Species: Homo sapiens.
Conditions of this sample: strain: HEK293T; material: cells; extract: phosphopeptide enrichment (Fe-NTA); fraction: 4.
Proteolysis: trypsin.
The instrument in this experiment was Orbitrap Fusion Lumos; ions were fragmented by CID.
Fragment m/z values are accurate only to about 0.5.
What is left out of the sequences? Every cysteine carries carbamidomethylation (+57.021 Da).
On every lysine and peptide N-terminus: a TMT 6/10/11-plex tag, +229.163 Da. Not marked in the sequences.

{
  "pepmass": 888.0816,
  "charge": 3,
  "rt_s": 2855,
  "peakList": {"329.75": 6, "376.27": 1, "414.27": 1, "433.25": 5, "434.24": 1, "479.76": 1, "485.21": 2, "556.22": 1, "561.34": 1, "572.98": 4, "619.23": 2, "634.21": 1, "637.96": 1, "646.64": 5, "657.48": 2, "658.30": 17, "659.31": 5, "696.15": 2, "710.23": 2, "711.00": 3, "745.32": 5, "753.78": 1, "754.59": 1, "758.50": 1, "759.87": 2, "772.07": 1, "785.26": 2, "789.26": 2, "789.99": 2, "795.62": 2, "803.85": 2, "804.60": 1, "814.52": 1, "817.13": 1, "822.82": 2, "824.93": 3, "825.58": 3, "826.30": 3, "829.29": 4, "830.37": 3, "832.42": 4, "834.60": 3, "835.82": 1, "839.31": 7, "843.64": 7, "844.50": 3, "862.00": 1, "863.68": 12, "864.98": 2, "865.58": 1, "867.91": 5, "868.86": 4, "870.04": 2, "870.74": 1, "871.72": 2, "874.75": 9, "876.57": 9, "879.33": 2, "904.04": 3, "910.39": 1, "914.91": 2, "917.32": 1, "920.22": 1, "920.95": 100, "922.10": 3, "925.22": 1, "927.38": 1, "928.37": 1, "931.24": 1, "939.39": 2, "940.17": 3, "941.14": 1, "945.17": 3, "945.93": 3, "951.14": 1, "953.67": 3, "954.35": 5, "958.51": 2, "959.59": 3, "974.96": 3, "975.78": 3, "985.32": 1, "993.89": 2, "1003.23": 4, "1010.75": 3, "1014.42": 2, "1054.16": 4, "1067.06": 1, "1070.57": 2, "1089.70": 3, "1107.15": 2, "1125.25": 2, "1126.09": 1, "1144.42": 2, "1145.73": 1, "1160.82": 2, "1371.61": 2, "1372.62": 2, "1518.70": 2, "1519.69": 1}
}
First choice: LSSEVSGSGS(+79.97)GNFGEEGNPQGK, more likely than not, 65%; or LSSEVSGS(+79.97)GSGNFGEEGNPQGK, less likely, 30%; or LSSEVS(+79.97)GSGSGNFGEEGNPQGK, less likely, 5%
From protein: Insulin receptor substrate 4 (IRS4, O14654)
Residues: 456-477
Species: Homo sapiens
Precursor neutral mass: 2661.223 Da
Fragment annotation, assuming the first:
- y4(2+), 329.75
- y2, 433.25
- y2+i, 434.24
- y4, 658.30
- y4+i, 659.31
- b13-98(2+), 711.00
- b5, 745.32
- b13(2+), 759.87
- b15-98(2+), 803.85
- b6, 832.42
- b17(2+), 945.93
- y17(2+), 959.59
- b18-18(2+), 993.89
- b12, 1371.61
- b12+i, 1372.62